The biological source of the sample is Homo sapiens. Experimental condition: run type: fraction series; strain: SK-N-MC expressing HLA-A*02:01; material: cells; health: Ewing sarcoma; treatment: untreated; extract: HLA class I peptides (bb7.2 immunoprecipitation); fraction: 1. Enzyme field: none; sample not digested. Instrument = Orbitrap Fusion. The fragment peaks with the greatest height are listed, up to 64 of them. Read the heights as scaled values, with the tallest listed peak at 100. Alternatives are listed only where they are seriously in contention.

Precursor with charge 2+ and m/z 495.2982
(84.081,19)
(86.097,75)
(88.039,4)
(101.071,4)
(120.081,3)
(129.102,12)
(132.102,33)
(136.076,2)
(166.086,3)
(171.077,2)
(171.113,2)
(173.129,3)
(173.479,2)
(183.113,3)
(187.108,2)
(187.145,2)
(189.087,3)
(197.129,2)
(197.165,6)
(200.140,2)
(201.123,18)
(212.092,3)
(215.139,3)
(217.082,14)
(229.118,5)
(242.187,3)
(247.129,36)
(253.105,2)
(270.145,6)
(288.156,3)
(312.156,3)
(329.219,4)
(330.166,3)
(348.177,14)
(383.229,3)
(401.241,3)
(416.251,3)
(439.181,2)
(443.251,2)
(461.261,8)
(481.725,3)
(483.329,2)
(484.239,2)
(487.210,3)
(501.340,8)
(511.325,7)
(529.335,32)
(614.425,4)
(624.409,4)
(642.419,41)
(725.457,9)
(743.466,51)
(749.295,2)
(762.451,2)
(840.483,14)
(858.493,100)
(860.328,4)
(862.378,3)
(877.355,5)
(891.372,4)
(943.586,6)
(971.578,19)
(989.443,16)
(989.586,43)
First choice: KLSSILTDI - 99%
Modifications: none | Theoretical neutral mass: 988.5805 Da | Source protein: Homeobox protein DLX-3 (DLX3, O60479) | Order not fixed by the main ion series: K1-L2
Annotation: {"132.102": "y1", "247.129": "y2", "348.177": "y3", "461.261": "y4", "242.187": "b2", "329.219": "b3", "416.251": "b4", "529.335": "b5", "642.419": "b6", "743.466": "b7", "858.493": "b8", "229.118": "y2-H2O", "330.166": "y3-H2O", "443.251": "y4-H2O", "511.325": "b5-H2O", "624.409": "b6-H2O", "725.457": "b7-H2O", "840.483": "b8-H2O", "501.340": "a5", "614.425": "a6", "989.586": "parent", "173.129": "int LS-CO", "183.113": "int LS-H2O", "187.145": "int LT-CO", "189.087": "int TD-CO", "197.129": "int LT-H2O", "201.123": "int LS", "215.139": "int LT", "217.082": "int TD", "270.145": "int LSS-H2O", "288.156": "int LSS", "401.241": "int LSSI", "84.081": "immonium K-NH3", "86.097": "immonium L/I", "88.039": "immonium D"}